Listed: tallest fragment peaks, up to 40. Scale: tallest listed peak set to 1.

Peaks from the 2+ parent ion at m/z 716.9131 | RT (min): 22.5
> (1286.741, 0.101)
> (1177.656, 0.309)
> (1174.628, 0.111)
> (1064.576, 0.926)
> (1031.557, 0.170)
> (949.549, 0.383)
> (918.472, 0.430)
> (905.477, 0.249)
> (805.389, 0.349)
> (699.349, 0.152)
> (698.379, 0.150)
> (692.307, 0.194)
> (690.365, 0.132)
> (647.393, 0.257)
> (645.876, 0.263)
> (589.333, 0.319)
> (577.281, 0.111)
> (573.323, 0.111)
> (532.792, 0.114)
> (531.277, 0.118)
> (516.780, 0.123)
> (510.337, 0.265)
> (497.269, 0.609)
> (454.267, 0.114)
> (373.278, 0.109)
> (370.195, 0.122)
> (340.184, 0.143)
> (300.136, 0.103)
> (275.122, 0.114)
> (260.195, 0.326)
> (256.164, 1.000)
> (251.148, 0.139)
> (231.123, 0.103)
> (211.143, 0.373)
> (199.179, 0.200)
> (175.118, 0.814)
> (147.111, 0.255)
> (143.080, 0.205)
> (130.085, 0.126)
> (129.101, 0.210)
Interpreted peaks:
ion	m/z
y1	147.111
y2	260.195
y3	373.278
y4	510.337
y5	647.393
y8	949.549
y9	1064.576
y9++	532.792
y10	1177.656
y10++	589.333
y11++	645.876
b2	143.080
b3	256.164
y1-H2O	129.101
y1-NH3	130.085
b9-H2O	905.477
internal HI	251.148
internal HH	275.122
Interpretation: AALIDSSKHHILK
Confidence: 0.99
Modifications: none | Chemical formula: C64H109N19O18 | Calculated mass: 1431.8198 Da | Mass error: -5.7 ppm | Intensity explained: 54% | Cleavages seen: 9 of 12 | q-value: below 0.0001 | Taxon: Flavobacterium johnsoniae | Neutral mass: 1431.812 Da

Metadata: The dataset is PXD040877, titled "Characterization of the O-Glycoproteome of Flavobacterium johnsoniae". Sample origin: Flavobacterium johnsoniae UW101. Digestion protease: trypsin. Instrument for these spectra: Orbitrap Fusion Lumos.